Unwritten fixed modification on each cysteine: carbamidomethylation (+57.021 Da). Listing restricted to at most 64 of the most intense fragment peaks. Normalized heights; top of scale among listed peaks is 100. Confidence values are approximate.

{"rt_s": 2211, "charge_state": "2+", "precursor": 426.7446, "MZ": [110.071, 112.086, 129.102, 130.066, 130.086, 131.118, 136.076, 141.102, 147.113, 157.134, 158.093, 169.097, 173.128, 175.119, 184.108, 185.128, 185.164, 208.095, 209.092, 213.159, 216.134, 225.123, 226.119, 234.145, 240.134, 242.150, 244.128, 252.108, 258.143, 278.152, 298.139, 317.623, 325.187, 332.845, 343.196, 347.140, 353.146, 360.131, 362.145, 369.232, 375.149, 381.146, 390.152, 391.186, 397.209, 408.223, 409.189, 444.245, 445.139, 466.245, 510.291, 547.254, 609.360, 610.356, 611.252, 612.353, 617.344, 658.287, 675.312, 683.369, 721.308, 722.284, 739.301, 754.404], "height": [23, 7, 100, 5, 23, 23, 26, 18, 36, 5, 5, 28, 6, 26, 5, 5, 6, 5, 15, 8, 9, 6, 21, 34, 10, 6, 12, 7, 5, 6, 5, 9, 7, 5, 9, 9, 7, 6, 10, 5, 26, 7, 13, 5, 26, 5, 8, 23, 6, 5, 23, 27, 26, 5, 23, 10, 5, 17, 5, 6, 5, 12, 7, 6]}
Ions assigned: 147.113 = y1, 234.145 = y2, 397.209 = y3, 510.291 = y4, 609.360 = y5, 369.232 = y6²⁺, 244.128 = b2, 343.196 = b3, 129.102 = y1-H2O, 130.086 = y1-NH3, 226.119 = b2-H2O, 325.187 = b3-H2O, 216.134 = a2, 136.076 = imm(Y)
Likeliest peptide: DKVIYSK
Reliability: 90%
Other contenders: nothing close
PTMs: none; Error: -0.7 ppm; Share of listed intensity explained: 41%; Cleavages seen: 6 of 6

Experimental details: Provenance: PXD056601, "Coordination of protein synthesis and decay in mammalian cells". The analysed material came from Mus musculus. Cleaved with trypsin. The fragmentation method was HCD, and the measurements were made on Orbitrap Exploris 480.